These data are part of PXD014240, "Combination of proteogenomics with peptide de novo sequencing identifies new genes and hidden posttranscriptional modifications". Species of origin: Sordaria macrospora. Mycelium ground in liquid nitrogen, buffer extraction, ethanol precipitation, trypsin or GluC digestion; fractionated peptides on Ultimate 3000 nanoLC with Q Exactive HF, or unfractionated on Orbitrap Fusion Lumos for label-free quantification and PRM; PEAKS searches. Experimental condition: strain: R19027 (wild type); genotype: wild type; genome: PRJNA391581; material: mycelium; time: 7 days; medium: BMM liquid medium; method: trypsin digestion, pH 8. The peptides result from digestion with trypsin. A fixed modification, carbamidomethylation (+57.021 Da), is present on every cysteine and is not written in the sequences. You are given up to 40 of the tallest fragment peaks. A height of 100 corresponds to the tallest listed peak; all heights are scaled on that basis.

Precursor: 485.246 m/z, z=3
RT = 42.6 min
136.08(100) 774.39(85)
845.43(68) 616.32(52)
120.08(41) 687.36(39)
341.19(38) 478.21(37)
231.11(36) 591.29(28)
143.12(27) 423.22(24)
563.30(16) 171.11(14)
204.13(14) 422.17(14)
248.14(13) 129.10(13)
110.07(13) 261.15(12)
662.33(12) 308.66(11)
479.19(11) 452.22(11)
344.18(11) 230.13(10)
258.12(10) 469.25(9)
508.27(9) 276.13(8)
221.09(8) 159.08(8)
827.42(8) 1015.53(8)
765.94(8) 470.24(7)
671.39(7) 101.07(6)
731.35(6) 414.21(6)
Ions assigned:
204.13 y2
341.19 y3
469.25 y4
616.32 y5
308.66 y5(2+)
687.36 y6
344.18 y6(2+)
774.39 y7
845.43 y8
423.22 y8(2+)
1015.53 y10
508.27 y10(2+)
276.13 b2
129.10 y1-18
452.22 y4-17
827.42 y8-18
414.21 y8-18(2+)
258.12 b2-18
422.17 b3-17
478.21 b4-18
479.19 b4-17
591.29 b5-18
662.33 b6-18
101.07 a1
248.14 a2
143.12 GI-28 internal
159.08 AS internal
171.11 GI internal
221.09 YG internal
110.07 H immonium
120.08 F immonium
136.08 Y immonium
Plausible peptides:
- QFYGIASAFQHGK 99%
PTMs: none; Elemental formula: C68H96N18O18; Intensity explained: 88%; Backbone bonds with an ion: 9 of 12; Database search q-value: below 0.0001; Protein: DNA ligase (SMACR_00082, A0A8S8ZKB7); Residues: 28-40; Taxon: Sordaria macrospora; Cleavage: one end was not made by the enzyme